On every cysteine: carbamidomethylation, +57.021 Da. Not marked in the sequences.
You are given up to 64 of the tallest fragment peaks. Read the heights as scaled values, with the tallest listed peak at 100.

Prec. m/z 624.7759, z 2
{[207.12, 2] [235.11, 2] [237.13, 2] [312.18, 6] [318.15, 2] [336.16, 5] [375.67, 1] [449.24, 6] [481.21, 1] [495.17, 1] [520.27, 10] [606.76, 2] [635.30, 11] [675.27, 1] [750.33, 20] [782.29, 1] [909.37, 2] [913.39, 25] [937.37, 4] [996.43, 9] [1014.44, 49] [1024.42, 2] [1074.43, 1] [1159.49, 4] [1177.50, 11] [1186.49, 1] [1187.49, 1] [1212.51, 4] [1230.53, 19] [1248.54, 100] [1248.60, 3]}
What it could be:
1) AYTYDDAHHR (secure, 99%)
Modified residues: none
Chemical formula: C54H73N17O18
Intensity explained: 89%
Bond coverage: 9 of 9
Protein: TonB-dependent receptor (CCNA_00210, A0A0H3C4Q2)
Protein's organism: Caulobacter vibrioides
Residues whose order the peaks leave open: none
Fragment annotation:
1248.54 → p
1014.44 → y8
913.39 → y7
750.33 → y6
635.30 → y5
1177.50 → y9
520.27 → y4
996.43 → y8-H2O
312.18 → y2
449.24 → y3
336.16 → b3
1159.49 → y9-H2O
937.37 → b8
207.12 → a2
318.15 → b3-H2O
235.11 → b2
909.37 → a8
495.17 → TYDD internal
481.21 → b4-H2O
782.29 → b7-H2O
1074.43 → b9
375.67 → y6^2

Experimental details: Sample organism: Caulobacter vibrioides NA1000. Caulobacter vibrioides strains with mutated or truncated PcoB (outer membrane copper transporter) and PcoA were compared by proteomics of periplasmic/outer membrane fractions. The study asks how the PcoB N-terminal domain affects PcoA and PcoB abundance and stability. Sample conditions: strain: NA1000; medium: PYE. Digestion protease: trypsin. The instrument was timsTOF Pro.